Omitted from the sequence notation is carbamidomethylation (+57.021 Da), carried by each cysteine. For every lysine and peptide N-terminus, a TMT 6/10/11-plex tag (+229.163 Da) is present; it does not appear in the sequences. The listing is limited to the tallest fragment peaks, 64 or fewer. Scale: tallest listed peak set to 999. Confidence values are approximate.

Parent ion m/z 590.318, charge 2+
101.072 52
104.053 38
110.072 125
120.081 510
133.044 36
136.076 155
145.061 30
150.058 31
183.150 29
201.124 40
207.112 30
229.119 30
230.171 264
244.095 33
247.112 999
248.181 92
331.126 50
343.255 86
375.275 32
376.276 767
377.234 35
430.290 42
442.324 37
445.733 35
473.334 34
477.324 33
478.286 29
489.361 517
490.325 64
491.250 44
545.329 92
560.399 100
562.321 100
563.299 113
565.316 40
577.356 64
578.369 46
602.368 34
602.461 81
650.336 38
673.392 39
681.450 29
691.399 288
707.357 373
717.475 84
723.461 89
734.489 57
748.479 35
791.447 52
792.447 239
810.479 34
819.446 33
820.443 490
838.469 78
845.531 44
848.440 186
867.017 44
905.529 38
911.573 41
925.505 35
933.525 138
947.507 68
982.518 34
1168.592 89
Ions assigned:
150.06 y(1)+ +M
247.11 y(2)+ +P
563.30 b(3)+ +AFD
650.34 b(4)+ +S
707.36 b(5)+ +G
820.44 b(6)+ +I
933.53 b(7)+ +I
792.45 a(6)+
905.53 a(7)+
104.05 imm M
120.08 imm F
230.17 whole tag
Peptide: AFDSGIIPM
P(correct): 98%
Competing matches: none found
Modified residues: only the fixed ones; Formula: C51[13C]4H87N10[15N]O15S; Backbone bonds with an ion: 6 of 8; Order taken from the database: A1-D3

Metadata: The sample was sourced from Rattus norvegicus. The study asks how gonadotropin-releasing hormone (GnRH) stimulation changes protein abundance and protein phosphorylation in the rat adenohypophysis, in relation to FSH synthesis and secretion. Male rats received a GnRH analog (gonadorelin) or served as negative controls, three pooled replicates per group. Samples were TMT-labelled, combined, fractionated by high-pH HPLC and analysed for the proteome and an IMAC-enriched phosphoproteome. Recorded for this sample: material: adenohypophysis; multiplexed conditions: negative control and GnRH (gonadorelin) treated. The enzyme used for digestion was trypsin. Note that the data were acquired on Q Exactive HF with HCD fragmentation.